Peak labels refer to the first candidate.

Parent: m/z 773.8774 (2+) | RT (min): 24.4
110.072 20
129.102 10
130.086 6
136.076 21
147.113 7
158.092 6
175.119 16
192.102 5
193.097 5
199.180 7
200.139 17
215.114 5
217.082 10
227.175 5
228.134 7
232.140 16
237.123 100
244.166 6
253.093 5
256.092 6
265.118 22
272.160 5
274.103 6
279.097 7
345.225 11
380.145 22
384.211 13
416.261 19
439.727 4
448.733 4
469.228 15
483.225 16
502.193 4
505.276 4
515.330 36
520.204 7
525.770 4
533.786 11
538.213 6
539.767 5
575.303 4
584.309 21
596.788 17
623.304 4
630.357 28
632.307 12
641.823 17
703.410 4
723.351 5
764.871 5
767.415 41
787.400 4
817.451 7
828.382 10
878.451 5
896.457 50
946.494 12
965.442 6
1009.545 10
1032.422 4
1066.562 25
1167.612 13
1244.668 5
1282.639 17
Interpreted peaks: 175.119 y1+, 232.140 y2+, 345.225 y3+, 416.261 y4+, 515.330 y5+, 630.357 y6+, 767.415 y7+, 384.211 y7++, 896.457 y8+, 448.733 y8++, 1009.545 y9+, 505.276 y9++, 1066.562 y10+, 533.786 y10++, 1167.612 y11+, 584.309 y11++, 1282.639 y12+, 641.823 y12++, 723.351 y13++, 265.118 b2+, 380.145 b3+, 538.213 b5+, 1032.422 b9+, 158.092 y1-NH3+, 215.114 y2-NH3+, 878.451 y8-H2O+, 439.727 y8-H2O++, 575.303 y11-H2O++, 520.204 b5-H2O+, 237.123 a2+, 764.871 prec-H2O++, 217.082 internal-DT, 253.093 internal-HD, 256.092 internal-DTG-H2O, 272.160 internal-TGI, 274.103 internal-DTG, 279.097 internal-YD, 110.072 imm(H), 136.076 imm(Y)
Top hit: TYDTGIEHDVALGR, probability 99%
Modifications: none
Precursor error: -1.3 ppm
Intensity explained: 76%
Bonds covered: 13 of 13
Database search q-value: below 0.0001
From protein: Amino acid ABC transporter,substrate-binding protein (VSAL_I0008, B6EP45)
Location: 159-172
Species: Aliivibrio salmonicida
Precursor neutral mass: 1545.740 Da
Stretches of unproven order: none
Likely interfering peptide: VEVRDNDHLNAIENSGTVALR/3 at m/z 774.73, with 703.410 y7+, 817.451 y8+, 828.382 b7+, 946.494 y9+, 965.442 b8+

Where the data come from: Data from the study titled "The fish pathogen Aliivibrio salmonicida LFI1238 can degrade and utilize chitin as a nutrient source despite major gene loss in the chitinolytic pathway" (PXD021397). Material from Aliivibrio salmonicida LFI1238 was analysed. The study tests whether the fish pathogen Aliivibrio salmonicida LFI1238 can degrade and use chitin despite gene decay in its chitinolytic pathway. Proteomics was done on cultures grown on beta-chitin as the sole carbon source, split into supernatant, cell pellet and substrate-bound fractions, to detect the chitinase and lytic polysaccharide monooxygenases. Sample details: strain: LFI1238; medium: minimal medium with 1% beta-chitin as sole carbon source; time: mid-exponential phase. Enzymatic digestion was performed using trypsin. Instrument: Q Exactive, HCD.